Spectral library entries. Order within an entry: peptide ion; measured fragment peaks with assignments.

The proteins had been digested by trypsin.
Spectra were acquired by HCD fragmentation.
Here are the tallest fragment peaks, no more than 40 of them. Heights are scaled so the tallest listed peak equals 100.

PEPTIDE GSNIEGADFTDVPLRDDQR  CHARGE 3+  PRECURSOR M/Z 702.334
110.072   47
120.081   36 imm(F)
129.103   41
130.087   14
136.076   38
143.119   10
147.114   26
159.093   15
175.120   35 y1
183.113   8
200.140   27 internal-NI-CO
201.124   8
209.105   9
216.098   10
228.135   10 internal-NI
241.092   10 b3-H2O
258.111   9 internal-EGA
259.105   28 b3
303.179   100 y2
327.170   7
344.196   15 a4
372.188   7 b4
418.207   10 y3
446.720   9
499.774   38 y8 2+
681.346   25 y11 2+
696.374   11
700.422   18
738.861   11 y12 2+
774.380   8 y13 2+
802.890   52 y14 2+
858.408   17 y15-H2O 2+
867.413   58 y15 2+
882.449   16 y7-NH3
892.431   18
923.956   10 y16 2+
991.500   9
1059.516   8
1302.607   15
1431.645   17
Conf.: almost certain, 99%

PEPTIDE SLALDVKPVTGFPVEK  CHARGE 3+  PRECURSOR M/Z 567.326
110.072   6
120.081   23 imm(F)
129.103   61 y1-H2O
130.087   8 y1-NH3
136.076   11
147.113   13 y1
157.134   12 internal-LA-CO
159.092   5
169.134   7 internal-PV-CO
173.129   100 a2
175.119   6
185.129   8 internal-LA
187.109   6
187.145   4
197.129   11 internal-PV
201.124   37 b2
215.140   11
225.124   4
228.171   6 internal-VK
229.119   6 internal-LD
258.146   7 y2-H2O
272.162   9 b3
276.157   6 y2
300.157   25 internal-ALD
326.173   5 internal-PVE
371.232   5
452.219   4
472.278   23 y4
474.277   4
502.270   7 internal-PVTGF
519.316   4
551.322   4 y10 2+
666.386   10
676.370   5 y6
750.442   5
765.458   4
777.419   9 y7
894.496   5
973.539   38 y9
1101.638   4 y10
Conf.: almost certain, 99%

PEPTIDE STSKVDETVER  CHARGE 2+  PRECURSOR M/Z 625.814
110.072   43
116.071   11
129.103   100
130.087   12
136.077   15
143.082   7
147.113   19
161.093   12 a2
171.077   11 b2-H2O
175.120   34 y1
189.088   8 b2
207.114   7
215.140   15
216.135   26
244.166   8
258.109   7 b3-H2O
269.104   8
350.146   22
366.178   8
412.130   7
415.212   20 y7-H2O 2+
481.184   11
503.284   9 b5
504.280   10 y4
531.779   8 y9 2+
594.305   7
599.332   8
604.327   12
608.331   7
609.272   13
616.320   8
616.828   20
633.324   16 y5
652.346   12
748.350   45 y6
847.419   50 y7
878.445   11
975.519   10 y8
1007.459   11
1062.545   17 y9
Conf.: almost certain, 99%